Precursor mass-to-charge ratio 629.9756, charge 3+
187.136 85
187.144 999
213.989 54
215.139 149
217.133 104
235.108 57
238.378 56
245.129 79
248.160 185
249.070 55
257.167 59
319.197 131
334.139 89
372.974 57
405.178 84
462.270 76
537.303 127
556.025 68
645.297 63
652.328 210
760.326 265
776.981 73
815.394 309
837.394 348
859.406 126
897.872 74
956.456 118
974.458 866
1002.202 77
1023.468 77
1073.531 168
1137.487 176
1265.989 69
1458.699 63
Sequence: TLFRPEDDVYDFAATK (90%)
Mods: none
Formula: C86H126N20O28
Matched intensity: 68%
Cleavages seen: 7 of 15
Protein: prolyl oligopeptidase (CT1301, Q8KCV9)
Protein positions: 277-292
Neutral mass: 1886.905 Da
Residues the ladder does not order: T1-L2, F3-D8, F12-A13, T15-K16
Fragment annotation: 187.14 is a2, 215.14 is b2, 248.16 is y2, 319.20 is y3, 334.14 is internal-DFA, 405.18 is internal-DFAA, 537.30 is y5, 652.33 is y6, 815.39 is y7, 837.39 is y14++, 956.46 is b8-H2O, 974.46 is b8, 1073.53 is b9

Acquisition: The biological material was derived from Chlorobaculum tepidum TLS. The sample: material: whole cell lysate; time: 40 hours post incubation. Enzymatic digestion was performed using trypsin. The fragmentation method was HCD.